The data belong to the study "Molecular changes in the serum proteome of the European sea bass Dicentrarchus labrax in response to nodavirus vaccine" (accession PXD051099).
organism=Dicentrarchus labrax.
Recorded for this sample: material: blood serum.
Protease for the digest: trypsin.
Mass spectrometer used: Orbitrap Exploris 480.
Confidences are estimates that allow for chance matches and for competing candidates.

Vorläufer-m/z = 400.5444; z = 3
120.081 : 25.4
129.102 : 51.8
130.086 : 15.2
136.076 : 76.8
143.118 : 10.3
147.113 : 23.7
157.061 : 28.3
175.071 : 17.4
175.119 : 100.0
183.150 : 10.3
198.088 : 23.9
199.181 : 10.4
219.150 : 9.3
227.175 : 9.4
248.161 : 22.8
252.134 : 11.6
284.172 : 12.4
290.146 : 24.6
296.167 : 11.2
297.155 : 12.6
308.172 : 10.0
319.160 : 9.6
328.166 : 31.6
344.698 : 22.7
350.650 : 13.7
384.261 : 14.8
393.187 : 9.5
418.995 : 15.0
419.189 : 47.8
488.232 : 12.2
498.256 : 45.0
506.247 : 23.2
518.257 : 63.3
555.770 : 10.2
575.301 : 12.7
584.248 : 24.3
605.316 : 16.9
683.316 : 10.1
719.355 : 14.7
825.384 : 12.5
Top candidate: KVFSYYQHK
ID confidence: very strong
Modified residues: none | Molecular formula: C58H82N14O14 | Mass error: -1.8 ppm | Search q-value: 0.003 | Observed mass: 1198.611 Da | Cleavage: one end was not made by the enzyme | Order taken from the database: K1-F3, S4-Y5, Y6-Q7
Fragment assignments: {"147.113": "y1", "284.172": "y2", "575.301": "y4", "825.384": "y6", "129.102": "y1-H2O", "130.086": "y1-NH3", "518.257": "b8-H2O++", "120.081": "imm. F", "136.076": "imm. Y"}